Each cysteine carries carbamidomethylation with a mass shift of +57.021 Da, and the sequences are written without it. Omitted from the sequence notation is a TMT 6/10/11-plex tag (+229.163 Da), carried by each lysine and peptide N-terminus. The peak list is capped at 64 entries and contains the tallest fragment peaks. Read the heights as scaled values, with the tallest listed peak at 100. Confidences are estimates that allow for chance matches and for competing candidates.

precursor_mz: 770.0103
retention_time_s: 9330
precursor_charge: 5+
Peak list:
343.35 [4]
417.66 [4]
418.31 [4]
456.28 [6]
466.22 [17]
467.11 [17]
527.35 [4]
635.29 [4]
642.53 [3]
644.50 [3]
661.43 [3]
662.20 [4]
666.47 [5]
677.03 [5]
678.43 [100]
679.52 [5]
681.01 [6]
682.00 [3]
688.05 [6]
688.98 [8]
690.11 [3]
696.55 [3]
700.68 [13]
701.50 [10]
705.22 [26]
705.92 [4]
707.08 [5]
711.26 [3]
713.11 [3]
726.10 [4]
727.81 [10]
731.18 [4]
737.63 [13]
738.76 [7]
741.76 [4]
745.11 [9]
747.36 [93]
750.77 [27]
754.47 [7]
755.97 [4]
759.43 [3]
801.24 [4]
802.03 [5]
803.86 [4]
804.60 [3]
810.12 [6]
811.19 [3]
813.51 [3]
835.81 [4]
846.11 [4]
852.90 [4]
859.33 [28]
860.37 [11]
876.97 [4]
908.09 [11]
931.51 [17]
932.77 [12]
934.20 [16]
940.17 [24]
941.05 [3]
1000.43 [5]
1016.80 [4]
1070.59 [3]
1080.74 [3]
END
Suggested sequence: LPPGKPGVGDVSRPFS[Phospho]PPIHSSS[Phospho]PPPIAPLAR
How sure: low
Other contenders: LPPGKPGVGDVSRPFSPPIHS[Phospho]SS[Phospho]PPPIAPLAR - very low; LPPGKPGVGDVSRPFS[Phospho]PPIHS[Phospho]SSPPPIAPLAR - very low; LPPGKPGVGDVSRPFSPPIHSS[Phospho]S[Phospho]PPPIAPLAR - very low
Peak identities for the first candidate:
m/z 343.35: b1
m/z 456.28: y4
m/z 466.22: y9^2+
m/z 527.35: y5
m/z 678.43: b16-H3PO4^3+
m/z 688.98: b10^2+
m/z 737.63: y7
m/z 738.76: y7 iso1
m/z 750.77: precursor-H3PO4^5+
m/z 859.33: y16^2+
m/z 931.51: y9
m/z 940.17: b23-H3PO4^3+
m/z 1016.80: b16-H3PO4^2+

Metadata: Species: Mus musculus. Striatum lysed in RIPA, acetone precipitated, reduced/alkylated, trypsin digested, TMT labelled and pooled; phosphopeptides enriched with Fe-NTA; nanoLC on PepMap C18 (240 min gradient), Orbitrap Fusion SPS-MS3. Sample conditions: material: striatum; treatment: L-DOPA; extract: phosphopeptide enrichment (Fe-NTA). The peptides come from proteins digested with trypsin. MS/MS on Orbitrap Fusion, fragmentation by CID. The fragment scans are low resolution (about ±0.5 m/z).